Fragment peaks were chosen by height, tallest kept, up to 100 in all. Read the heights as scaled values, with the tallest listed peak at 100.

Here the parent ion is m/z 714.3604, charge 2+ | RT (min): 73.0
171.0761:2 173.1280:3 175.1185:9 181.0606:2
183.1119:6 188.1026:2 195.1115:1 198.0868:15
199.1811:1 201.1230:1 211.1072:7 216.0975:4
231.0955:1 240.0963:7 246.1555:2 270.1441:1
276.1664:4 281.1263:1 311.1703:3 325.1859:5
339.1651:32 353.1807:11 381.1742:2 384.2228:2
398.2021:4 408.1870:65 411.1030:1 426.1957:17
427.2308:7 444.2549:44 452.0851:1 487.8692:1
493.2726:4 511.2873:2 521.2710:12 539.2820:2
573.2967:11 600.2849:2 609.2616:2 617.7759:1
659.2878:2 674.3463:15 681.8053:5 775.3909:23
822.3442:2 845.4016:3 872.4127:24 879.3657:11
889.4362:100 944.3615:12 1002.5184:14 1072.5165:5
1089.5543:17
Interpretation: [Gln->pyro-Glu]-QVQSINTTEPTAR (prob. 99%)
PTMs: cyclisation to pyroglutamate on the N-terminus | Chemical formula: C59H98N18O23 | Calculated mass: 1426.7052 Da | Mass error: +0.7 ppm | Cleavages seen: 10 of 12 | Protein match: Uncharacterized protein (CHLRE_12g517050v5, A8J6A9) | Protein positions: 131-143
Fragment annotation: 173.1280 int(SI-CO), 175.1185 y1, 183.1119 a2, 188.1026 int(QS-CO), 198.0868 int(QS-H2O), 201.1230 int(SI), 211.1072 b2, 216.0975 int(QS), 231.0955 int(TE), 246.1555 y2, 270.1441 int(PTA), 311.1703 a3, 339.1651 b3, 398.2021 a4, 408.1870 b4-H2O, 426.1957 b4, 427.2308 y4-NH3, 444.2549 y4, 511.2873 a5, 521.2710 b5-H2O, 539.2820 b5, 573.2967 y5, 674.3463 y6, 775.3909 y7, 872.4127 y8-NH3, 889.4362 y8, 1002.5184 y9, 1072.5165 y10-NH3, 1089.5543 y10

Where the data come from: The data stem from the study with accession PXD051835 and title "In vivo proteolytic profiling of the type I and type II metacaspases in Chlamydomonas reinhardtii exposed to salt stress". Sample: Chlamydomonas reinhardtii. The study maps in vivo protease substrates of the two metacaspases (type I and type II) of the green alga Chlamydomonas reinhardtii under standard conditions and salt stress. Wild type and each metacaspase mutant were differentially labelled at protein N-termini, mixed 1:1, and N-terminal peptides enriched, giving four mixed samples (two mutants by two conditions). Enzymatic digestion was performed using trypsin. Instrument | Q Exactive HF.